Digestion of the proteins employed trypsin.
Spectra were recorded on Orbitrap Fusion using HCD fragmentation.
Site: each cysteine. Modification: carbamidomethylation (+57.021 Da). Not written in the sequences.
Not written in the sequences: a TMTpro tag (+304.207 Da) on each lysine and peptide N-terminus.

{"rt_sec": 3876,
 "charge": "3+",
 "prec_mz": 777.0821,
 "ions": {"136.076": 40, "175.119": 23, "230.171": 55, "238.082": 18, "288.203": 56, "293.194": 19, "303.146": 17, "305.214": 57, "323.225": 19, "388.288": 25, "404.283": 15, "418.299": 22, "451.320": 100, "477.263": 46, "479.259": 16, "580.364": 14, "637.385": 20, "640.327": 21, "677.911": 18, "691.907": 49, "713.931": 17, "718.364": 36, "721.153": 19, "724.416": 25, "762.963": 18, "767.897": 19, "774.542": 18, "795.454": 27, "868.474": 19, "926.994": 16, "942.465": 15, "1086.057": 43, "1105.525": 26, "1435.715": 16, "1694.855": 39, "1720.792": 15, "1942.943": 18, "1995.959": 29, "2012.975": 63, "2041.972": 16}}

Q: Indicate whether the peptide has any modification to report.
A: No, none.

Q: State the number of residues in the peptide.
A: Number of residues: 15.

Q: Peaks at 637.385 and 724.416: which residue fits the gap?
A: gap=87.031; residue=serine (S); residue mass=87.032

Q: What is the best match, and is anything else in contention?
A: GDYYRYLAEVASGEK - high, 99%

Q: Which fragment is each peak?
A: {"y1+": 451.320, "y2+": 580.364, "y3+": 637.385, "y4+": 724.416, "y5+": 795.454, "y13++": 926.994, "b2+": 477.263, "b3+": 640.327, "b9+": 1435.715, "b9++": 718.364, "b10++": 767.897, "b5-NH3+": 942.465, "b6-NH3+": 1105.525, "Imm-Y": 136.076, "whole tag": 305.214}

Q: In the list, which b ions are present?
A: b2, b3, b9 and b10.